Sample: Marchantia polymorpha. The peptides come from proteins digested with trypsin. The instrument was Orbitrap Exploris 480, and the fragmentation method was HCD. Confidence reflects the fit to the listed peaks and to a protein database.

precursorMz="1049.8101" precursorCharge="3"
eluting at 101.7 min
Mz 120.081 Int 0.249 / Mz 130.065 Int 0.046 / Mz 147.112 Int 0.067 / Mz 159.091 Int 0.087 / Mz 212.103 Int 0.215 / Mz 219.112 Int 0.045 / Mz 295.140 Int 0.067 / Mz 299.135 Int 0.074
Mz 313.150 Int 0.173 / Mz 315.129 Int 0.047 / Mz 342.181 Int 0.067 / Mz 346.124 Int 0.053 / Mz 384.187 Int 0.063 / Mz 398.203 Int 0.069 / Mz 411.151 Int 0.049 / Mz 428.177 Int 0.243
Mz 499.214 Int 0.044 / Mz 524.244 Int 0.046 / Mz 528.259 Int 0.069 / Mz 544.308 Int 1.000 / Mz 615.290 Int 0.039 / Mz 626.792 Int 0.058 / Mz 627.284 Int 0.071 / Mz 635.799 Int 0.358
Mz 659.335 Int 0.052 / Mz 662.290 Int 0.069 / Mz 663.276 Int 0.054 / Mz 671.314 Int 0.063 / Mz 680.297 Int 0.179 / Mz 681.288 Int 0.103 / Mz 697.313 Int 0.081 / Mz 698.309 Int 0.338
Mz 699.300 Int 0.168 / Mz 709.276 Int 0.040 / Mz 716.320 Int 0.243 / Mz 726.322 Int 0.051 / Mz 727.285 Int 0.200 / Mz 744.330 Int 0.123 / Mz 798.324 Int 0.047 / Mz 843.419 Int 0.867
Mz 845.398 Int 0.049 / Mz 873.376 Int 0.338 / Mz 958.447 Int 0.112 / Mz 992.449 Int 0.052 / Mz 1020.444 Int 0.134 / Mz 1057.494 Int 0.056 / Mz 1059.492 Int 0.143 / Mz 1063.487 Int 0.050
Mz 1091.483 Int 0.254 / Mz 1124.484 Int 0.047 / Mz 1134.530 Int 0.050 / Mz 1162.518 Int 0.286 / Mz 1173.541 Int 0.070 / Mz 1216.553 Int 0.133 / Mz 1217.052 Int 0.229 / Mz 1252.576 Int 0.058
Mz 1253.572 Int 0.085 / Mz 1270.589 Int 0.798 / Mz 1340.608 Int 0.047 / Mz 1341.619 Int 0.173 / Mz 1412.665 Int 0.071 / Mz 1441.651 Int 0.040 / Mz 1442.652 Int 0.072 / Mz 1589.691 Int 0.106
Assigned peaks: 147.112 -> y1, 544.308 -> y5, 659.335 -> y6, 843.419 -> y8, 958.447 -> y9, 1059.492 -> y10, 1173.541 -> y11, 1270.589 -> y12, 635.799 -> y12 2+, 1341.619 -> y13, 671.314 -> y13 2+, 1412.665 -> y14, 1216.553 -> y22 2+, 716.320 -> b8, 1057.494 -> b11, 1252.576 -> y12-H2O, 1253.572 -> y12-NH3, 626.792 -> y12-H2O 2+, 1442.652 -> y27-H2O 2+, 315.129 -> b4-H2O, 698.309 -> b8-H2O, 699.300 -> b8-NH3, 212.103 -> int. PN, 219.112 -> int. FA, 295.140 -> int. PNT-H2O, 299.135 -> int. SPN, 313.150 -> int. PNT, 342.181 -> int. PPF, 346.124 -> int. SEE, 384.187 -> int. PNTA, 398.203 -> int. PSNV, 428.177 -> int. PNTD, 528.259 -> int. PPFW, 615.290 -> int. PPFWS, 744.330 -> int. PPFWSE, 120.081 -> imm F, 159.091 -> imm W, 1217.052 -> y22 2+ isotope
Interpretation: GTSSPNTAPPFWSEEFAAPNTDPSDPSNVK, probability 90%
Precursor mass error: -0.6 ppm | Matched intensity: 73% | Backbone bonds with an ion: 12 of 29 | Precursor neutral mass: 3146.408 Da | Order taken from the database: G1-A8, P9-F11, W12-F16, P23-S24, P26-V29